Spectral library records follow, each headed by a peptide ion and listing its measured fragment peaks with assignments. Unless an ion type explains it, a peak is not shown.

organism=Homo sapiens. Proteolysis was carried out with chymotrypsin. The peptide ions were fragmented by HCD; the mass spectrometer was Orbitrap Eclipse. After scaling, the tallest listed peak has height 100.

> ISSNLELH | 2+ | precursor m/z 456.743
156.076   87 "y1"
173.128   51 "a2"
183.112   8 "b2-H2O"
200.140   7 "internal-NL-CO"
201.123   29 "b2"
202.082   11 "internal-SN"
228.134   6 "internal-NL"
243.134   7 "internal-LE"
251.149   7 "y2-H2O"
269.160   68 "y2"
270.142   5 "b3-H2O"
289.113   6 "internal-SSN"
315.166   12 "internal-SNL"
357.176   9 "internal-NLE"
374.201   5 "a4"
380.193   12 "y3-H2O"
398.203   23 "y3"
402.197   11 "b4"
444.208   21 "internal-SNLE"
470.258   5 "internal-NLEL"
511.288   22 "y4"
608.301   8 "y5-NH3"
616.333   4 "a6"
625.332   15 "y5"
626.322   6 "b6-H2O"
627.303   6 "b6-NH3"
644.328   9 "b6"
694.355   9 "y6-H2O"
695.339   7 "y6-NH3"
712.364   45 "y6"
781.384   16 "y7-H2O"
799.395   100 "y7"
Assignment confidence: 99%

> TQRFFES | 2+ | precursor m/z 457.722
120.080   89 "imm F"
217.082   89 "y2-H2O"
230.113   23 "b2"
267.147   19 "b4++"
386.214   38 "b3"
505.290   16 "a4"
515.270   14 "b4-H2O"
533.283   60 "b4"
580.292   26 "internal-RFFE"
652.356   79 "a5"
680.352   100 "b5"
685.332   51 "y5"
781.397   44 "a6"
795.380   16 "y6-H2O"
796.360   13 "y6-NH3"
809.395   57 "b6"
813.390   24 "y6"
Assignment confidence: 99%

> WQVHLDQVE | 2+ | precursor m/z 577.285
130.049   19 "y1-H2O"
148.060   48 "y1"
159.091   50 "imm W"
200.139   16 "internal-QV-CO"
228.134   14 "internal-QV"
244.094   6 "internal-DQ"
247.128   25 "y2"
298.118   9 "b2-NH3"
315.144   10 "b2"
381.681   10 "b6-NH3++"
390.195   11 "b6++"
414.214   6 "b3"
445.711   16 "b7-NH3++"
454.224   14 "b7++"
465.248   6 "internal-VHLD"
494.234   11 "internal-HLDQ"
551.272   18 "b4"
636.365   6 "a5"
664.361   13 "b5"
762.360   12 "b6-NH3"
779.382   37 "b6"
839.428   9 "y7"
890.417   16 "b7-NH3"
907.440   100 "b7"
950.463   8 "y8-NH3"
1006.503   14 "b8"
Assignment confidence: 99%

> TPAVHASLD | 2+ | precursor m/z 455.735
134.045   34 "y1"
141.102   8 "internal-PA-CO"
169.097   9 "internal-PA"
171.113   55 "a2"
173.128   27 "internal-SL-CO"
199.107   23 "b2"
201.123   13 "internal-SL"
209.103   21 "internal-HA"
237.134   9 "internal-VH"
247.129   32 "y2"
253.640   14 "b5++"
270.145   13 "b3"
278.124   9 "internal-HAS-H2O"
289.158   19 "b6++"
296.135   13 "internal-HAS"
308.171   35 "internal-AVH"
323.669   42 "b7-H2O++"
332.674   36 "b7++"
379.208   20 "internal-AVHA"
395.206   7 "internal-VHAS"
396.205   28 "y8-H2O++"
405.213   100 "y8++"
476.260   25 "internal-PAVHA"
478.273   7 "a5"
488.261   12 "b5-H2O"
506.271   18 "b5"
524.246   7 "y5-H2O"
542.256   31 "y5"
559.296   7 "b6-H2O"
563.292   54 "internal-PAVHAS"
577.307   16 "b6"
641.322   15 "y6"
646.329   38 "b7-H2O"
664.339   39 "b7"
694.351   13 "y7-H2O"
712.359   43 "y7"
759.409   6 "b8-H2O"
809.411   31 "y8"
Assignment confidence: 99%

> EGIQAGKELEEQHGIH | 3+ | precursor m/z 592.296
156.076   75 "y1"
169.061   21 "b2-H2O"
187.070   26 "b2"
282.146   22 "b3-H2O"
299.172   17 "internal-GIQ"
326.180   28 "y3"
410.202   25 "b4-H2O"
463.241   31 "y4"
574.276   25 "y5-NH3"
586.289   21 "parent-H2O+++"
638.820   63 "y11++"
674.334   100 "y12++"
720.342   31 "y6"
729.368   28 "y13-H2O++"
729.855   79 "y13-NH3++"
738.361   33 "y13++"
849.386   24 "y7"
962.466   27 "y8"
1091.514   31 "y9"
Assignment confidence: 99%